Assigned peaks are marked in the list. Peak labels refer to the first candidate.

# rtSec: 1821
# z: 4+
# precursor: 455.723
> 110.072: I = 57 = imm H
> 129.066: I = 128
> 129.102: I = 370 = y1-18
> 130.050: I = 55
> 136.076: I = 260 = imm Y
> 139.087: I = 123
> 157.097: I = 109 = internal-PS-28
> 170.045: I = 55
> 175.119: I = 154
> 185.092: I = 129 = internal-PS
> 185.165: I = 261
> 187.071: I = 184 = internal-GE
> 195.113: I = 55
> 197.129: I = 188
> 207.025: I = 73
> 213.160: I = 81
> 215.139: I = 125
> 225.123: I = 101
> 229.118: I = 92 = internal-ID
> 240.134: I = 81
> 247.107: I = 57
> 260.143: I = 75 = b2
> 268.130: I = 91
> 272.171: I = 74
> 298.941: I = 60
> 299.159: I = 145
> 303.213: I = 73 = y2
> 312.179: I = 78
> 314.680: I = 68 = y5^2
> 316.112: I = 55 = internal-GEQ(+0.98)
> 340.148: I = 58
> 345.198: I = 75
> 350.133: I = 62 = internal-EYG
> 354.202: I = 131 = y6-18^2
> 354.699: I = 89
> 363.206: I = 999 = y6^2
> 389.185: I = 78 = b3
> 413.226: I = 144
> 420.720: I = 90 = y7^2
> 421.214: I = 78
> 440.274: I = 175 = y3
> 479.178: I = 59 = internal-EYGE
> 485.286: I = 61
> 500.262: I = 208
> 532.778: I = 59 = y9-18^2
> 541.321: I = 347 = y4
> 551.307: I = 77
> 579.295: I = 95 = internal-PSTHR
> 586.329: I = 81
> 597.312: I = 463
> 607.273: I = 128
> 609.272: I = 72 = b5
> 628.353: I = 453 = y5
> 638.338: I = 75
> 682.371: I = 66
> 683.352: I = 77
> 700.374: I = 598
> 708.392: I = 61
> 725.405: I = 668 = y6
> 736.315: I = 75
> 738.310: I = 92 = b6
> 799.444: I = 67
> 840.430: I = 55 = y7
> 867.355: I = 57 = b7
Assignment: MKEYGEQ(+0.98)IDPSTHRK 75% or MKEYGEQIDPSTHRK via the M+1 peak 25%
Either deamidation, or the instrument picked a heavier isotope.
Source protein: Protein canopy homolog 2 (CNPY2, Q9Y2B0)
Residues: 89-103
Species: Homo sapiens
Observed mass: 1818.863 Da

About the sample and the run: Organism of origin: Homo sapiens. The digest was prepared with trypsin. Fragmentation type: HCD.